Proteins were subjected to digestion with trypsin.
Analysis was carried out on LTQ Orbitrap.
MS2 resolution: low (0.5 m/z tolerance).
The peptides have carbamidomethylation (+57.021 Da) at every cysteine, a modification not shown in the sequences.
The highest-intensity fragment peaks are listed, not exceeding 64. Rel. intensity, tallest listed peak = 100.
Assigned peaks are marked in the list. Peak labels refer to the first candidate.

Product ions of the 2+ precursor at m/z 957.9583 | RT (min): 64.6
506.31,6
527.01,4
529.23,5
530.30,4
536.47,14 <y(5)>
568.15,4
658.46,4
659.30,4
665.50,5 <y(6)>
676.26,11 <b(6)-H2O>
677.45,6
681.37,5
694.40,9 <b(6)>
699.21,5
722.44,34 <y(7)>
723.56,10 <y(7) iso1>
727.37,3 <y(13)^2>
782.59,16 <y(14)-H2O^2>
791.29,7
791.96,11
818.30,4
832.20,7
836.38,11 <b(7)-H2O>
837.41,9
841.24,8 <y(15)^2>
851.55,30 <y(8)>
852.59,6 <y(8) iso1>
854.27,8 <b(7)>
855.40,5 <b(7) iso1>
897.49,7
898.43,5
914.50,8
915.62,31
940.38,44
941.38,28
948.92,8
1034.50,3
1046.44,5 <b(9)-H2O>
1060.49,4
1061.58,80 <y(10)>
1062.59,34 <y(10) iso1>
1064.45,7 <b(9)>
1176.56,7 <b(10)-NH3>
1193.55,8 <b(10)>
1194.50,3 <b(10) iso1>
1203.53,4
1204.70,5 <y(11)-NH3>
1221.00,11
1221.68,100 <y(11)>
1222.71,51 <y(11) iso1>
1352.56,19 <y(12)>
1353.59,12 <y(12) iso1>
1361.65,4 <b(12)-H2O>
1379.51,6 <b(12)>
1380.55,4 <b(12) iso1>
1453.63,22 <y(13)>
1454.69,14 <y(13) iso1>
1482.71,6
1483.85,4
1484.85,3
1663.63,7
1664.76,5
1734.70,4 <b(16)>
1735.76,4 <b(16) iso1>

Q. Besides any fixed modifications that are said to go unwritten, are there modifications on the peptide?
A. Yes. Reportable: a heavy SILAC label on R17.

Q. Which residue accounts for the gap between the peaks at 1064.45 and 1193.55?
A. The separation is 129.10, consistent with glutamate (E) at residue mass 129.04.

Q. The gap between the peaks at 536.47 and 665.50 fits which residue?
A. A gap of 129.03 fits glutamate (E), residue mass 129.04.

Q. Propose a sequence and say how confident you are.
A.
* FSVQTMCPIEGEGNIAR[+6.0201] - 99%